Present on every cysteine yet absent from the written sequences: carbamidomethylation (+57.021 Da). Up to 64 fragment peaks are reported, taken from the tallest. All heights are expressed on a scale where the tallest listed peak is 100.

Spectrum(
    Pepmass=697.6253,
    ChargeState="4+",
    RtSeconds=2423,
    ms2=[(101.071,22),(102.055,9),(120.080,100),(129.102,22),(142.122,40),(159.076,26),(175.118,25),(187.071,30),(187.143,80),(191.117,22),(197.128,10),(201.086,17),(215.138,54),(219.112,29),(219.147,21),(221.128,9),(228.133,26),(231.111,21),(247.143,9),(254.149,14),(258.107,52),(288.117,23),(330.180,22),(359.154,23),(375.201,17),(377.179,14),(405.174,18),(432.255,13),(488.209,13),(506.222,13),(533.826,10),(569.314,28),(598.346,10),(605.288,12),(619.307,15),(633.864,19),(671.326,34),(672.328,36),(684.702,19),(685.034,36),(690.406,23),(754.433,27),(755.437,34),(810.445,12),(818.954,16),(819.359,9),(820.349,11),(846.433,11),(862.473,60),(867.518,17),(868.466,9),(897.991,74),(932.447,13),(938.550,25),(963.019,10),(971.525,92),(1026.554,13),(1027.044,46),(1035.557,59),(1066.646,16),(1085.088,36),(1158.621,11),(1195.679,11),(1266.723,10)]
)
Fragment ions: imm Q 101.071, imm E 102.055, imm F 120.080, int TG 159.076, y1 175.118, int GE 187.071, a2 187.143, int AF-CO 191.117, b2-H2O 197.128, int EA 201.086, b2 215.138, int AF 219.112, int FV-CO 219.147, int VQ 228.133, int FV 247.143, b3-H2O 254.149, int QE 258.107, int TGE 288.117, int TGEA 359.154, int FVQ 375.201, int GEAF 405.174, y3 432.255, y9++ 533.826, y4 569.314, y10++ 598.346, b6 619.307, y11++ 633.864, y12++ 690.406, y6 754.433, y14-NH3++ 810.445, y14++ 818.954, b8 846.433, y15++ 862.473, y7 867.518, y16++ 897.991, y8 938.550, y17-NH3++ 963.019, y17++ 971.525, y18-H2O++ 1026.554, y18-NH3++ 1027.044, y18++ 1035.557, y9 1066.646, y19++ 1085.088, y20++ 1158.621, y10 1195.679, y11 1266.723
Possible identities:
1) ITGEAFVQFASQELAEKALGKHKER (confidence 99%)
Mods: none; Elemental formula: C124H199N35O38; Calculated mass: 2786.4715 Da; Bonds covered: 18 of 24; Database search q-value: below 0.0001; Species: Homo sapiens

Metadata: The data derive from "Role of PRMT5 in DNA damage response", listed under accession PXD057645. The material is from Homo sapiens. Digestion protease: trypsin. Acquisition details: instrument Orbitrap Exploris 240, fragmentation HCD.